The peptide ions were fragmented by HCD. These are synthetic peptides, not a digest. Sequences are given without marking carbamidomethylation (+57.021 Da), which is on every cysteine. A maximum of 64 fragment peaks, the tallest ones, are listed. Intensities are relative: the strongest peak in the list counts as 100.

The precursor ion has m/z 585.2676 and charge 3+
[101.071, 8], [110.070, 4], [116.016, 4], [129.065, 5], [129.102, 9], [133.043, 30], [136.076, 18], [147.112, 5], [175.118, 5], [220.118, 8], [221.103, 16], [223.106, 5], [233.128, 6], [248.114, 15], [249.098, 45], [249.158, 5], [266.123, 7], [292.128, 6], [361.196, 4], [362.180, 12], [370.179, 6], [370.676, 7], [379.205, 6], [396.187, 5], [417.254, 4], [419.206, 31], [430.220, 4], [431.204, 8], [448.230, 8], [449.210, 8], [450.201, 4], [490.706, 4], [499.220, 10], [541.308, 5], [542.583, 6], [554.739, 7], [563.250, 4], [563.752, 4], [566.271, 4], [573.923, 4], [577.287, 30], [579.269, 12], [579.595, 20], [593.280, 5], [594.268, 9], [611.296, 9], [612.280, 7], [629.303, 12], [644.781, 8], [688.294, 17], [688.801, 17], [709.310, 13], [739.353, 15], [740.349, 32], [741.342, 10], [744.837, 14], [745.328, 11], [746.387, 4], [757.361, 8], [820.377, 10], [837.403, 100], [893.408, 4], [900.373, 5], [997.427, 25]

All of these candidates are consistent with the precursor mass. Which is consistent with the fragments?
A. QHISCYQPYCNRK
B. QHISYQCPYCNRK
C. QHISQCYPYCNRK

Option B. Matched b and y ions per candidate: 12 for A, 17 for B and 12 for C.

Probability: 0.99
Fragment ions: {"y(1) +K": 147.11, "y(3) +NR": 417.25, "y(4) +C": 577.29, "y(5) +Y": 740.35, "y(5) 2+": 370.68, "y(6) +P": 837.40, "y(6) 2+": 419.21, "y(7) +C": 997.43, "y(7) 2+": 499.22, "y(8) 2+ +Q": 563.25, "y(9) 2+ +Y": 644.78, "y(10) 2+ +S": 688.29, "y(11) 2+ +I": 744.84, "y(12) 3+ +H": 542.58, "b(2) +QH": 266.12, "b(3) +I": 379.21, "b(5) +SY": 629.30, "b(6) +Q": 757.36, "y(1)-H2O": 129.10, "y(6)-NH3": 820.38, "y(7)-NH3 2+": 490.71, "y(8)-NH3 2+": 554.74, "b(2)-H2O": 248.11, "b(2)-NH3": 249.10, "b(3)-H2O": 361.20, "b(3)-NH3": 362.18, "b(4)-H2O": 448.23, "b(4)-NH3": 449.21, "b(5)-H2O": 611.30, "b(5)-NH3": 612.28, "b(6)-H2O": 739.35, "b(6)-H2O 2+": 370.18, "b(7)-NH3": 900.37, "b(7)-H2O 2+": 450.20, "a(1)": 101.07, "parent-H2O 3+": 579.27, "parent-NH3 3+": 579.60, "internal YQ": 292.13, "imm(H)": 110.07, "imm(C(cam))": 133.04, "imm(Y)": 136.08, "y(8) 2+ M+1": 563.75, "y(10) 2+ M+1": 688.80}